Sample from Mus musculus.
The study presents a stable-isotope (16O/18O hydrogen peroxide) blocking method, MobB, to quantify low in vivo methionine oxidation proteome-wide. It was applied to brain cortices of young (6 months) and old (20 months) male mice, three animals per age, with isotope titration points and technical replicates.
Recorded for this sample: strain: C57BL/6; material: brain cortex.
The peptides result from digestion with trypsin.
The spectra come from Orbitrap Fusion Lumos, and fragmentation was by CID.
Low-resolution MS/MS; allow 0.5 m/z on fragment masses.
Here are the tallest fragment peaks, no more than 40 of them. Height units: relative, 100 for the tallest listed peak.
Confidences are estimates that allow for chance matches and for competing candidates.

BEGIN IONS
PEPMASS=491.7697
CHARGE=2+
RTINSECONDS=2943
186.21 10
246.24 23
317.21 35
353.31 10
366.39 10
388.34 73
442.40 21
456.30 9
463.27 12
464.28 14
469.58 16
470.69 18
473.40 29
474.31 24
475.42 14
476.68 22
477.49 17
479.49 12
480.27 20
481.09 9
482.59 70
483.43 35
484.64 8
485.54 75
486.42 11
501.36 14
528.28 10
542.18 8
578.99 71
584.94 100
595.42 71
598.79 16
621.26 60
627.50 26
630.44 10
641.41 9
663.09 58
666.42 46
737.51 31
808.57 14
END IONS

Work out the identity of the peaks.
246.24 → y2
317.21 → y3
388.34 → y4
501.36 → y5
630.44 → y6
353.31 → b3
595.42 → b5
666.42 → b6
737.51 → b7
808.57 → b8
464.28 → b4-H2O
482.59 → precursor-H2O++

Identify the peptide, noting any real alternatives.
[-17.0265]-QLQEIAAAR - 99%